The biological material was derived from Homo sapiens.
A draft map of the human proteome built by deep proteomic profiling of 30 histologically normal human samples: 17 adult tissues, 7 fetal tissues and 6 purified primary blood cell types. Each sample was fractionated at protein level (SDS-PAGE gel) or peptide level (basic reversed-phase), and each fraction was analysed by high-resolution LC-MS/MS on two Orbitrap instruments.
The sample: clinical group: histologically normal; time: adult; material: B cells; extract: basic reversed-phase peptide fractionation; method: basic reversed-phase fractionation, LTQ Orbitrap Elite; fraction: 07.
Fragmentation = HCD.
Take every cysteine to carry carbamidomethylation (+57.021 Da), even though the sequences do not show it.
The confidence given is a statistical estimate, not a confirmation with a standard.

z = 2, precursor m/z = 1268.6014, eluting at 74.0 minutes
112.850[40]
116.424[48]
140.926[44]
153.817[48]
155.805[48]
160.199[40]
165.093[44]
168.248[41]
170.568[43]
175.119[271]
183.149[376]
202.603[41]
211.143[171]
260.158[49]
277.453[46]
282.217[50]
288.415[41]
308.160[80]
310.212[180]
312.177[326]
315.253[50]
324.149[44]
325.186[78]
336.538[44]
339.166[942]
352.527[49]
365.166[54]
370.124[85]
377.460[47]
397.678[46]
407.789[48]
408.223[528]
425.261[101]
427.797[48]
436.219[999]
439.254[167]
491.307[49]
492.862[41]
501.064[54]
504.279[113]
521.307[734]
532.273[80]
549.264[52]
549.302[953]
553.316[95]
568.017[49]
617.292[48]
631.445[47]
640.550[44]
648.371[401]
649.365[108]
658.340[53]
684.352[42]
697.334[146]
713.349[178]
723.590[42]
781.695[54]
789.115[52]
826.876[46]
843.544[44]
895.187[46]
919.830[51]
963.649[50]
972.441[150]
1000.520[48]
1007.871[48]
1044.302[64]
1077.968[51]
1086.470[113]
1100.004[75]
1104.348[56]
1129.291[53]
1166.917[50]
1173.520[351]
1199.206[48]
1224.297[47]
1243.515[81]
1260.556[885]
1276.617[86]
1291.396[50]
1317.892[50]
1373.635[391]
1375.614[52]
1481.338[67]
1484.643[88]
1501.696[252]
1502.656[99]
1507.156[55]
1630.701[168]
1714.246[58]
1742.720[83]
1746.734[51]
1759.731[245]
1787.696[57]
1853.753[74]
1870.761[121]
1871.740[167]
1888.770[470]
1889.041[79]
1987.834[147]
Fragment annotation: 175.12 = y(1) +R | 312.18 = y(2) +H | 425.26 = y(3) +I | 553.32 = y(4) +Q | 713.35 = y(5) +C | 972.44 = y(7) +CV | 1173.52 = y(9) +SN | 1260.56 = y(10) +S | 1373.64 = y(11) +L | 1501.70 = y(12) +Q | 339.17 = b(3) +(-17.03)-QLN | 436.22 = b(4) +P | 549.30 = b(5) +L | 648.37 = b(6) +V | 532.27 = b(5)-NH3 | 408.22 = a(4) | 521.31 = a(5) | 183.15 = int PL-CO | 211.14 = int PL | 310.21 = int PLV | 325.19 = int LNP | 439.25 = int PLVE | 697.33 = int PLVEEE
Top hit: (-17.03)-QLNPLVEEEQLSSNCVCQIHR (prob. 0.99)
Modified residues: cyclisation to pyroglutamate on the N-terminus
Intensity explained: 62%
Protein match: Replication protein A 70 kDa DNA-binding subunit (RPA1, P27694)
Location: 61-81
Taxon: Homo sapiens
Neutral mass: 2535.188 Da
Residues the ladder does not order: Q1-N3, S13-N14, C15-V16